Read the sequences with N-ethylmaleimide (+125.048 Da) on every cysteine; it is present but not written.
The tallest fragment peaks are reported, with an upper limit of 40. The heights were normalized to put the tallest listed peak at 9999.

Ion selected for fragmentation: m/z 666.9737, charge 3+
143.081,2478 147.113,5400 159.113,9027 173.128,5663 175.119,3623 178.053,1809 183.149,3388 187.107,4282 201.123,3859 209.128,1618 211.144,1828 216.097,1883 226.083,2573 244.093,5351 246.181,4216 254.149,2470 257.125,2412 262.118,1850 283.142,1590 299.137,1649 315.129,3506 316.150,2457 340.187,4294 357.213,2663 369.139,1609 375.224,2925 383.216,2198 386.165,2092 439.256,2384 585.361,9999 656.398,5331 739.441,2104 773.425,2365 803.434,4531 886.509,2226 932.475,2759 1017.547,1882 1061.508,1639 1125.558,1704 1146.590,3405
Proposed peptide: AANEAGYFNEEM[Oxidation]APIEVK
Est. probability: 99%
Chemical formula: C87H131N21O31S | Precursor mass error: -2.4 ppm | Explained intensity: 45% | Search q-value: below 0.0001 | From protein: 3-ketoacyl-CoA thiolase, mitochondrial (Acaa2, P13437) | Species: Rattus norvegicus | Neutral mass: 1997.899 Da | Order not fixed by the main ion series: A5-N9, P14-I15
Marked peaks:
585.36 y5
147.11 y1
656.40 y6
803.43 y7
340.19 internal PIE
246.18 y2
315.13 internal ANE
375.22 y3
932.48 y8
357.21 y3-H2O
143.08 b2
257.13 b3
439.26 internal PIEV
386.17 b4
1061.51 y9
369.14 b4-NH3

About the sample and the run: This sample is of Rattus norvegicus origin. Recorded for this sample: material: cardiac mitochondria; treatment: ex vivo ischemia-reperfusion; medium: hyperglycemic Krebs-Henseleit buffer. Cleavage enzyme: trypsin. The instrument was Q Exactive HF.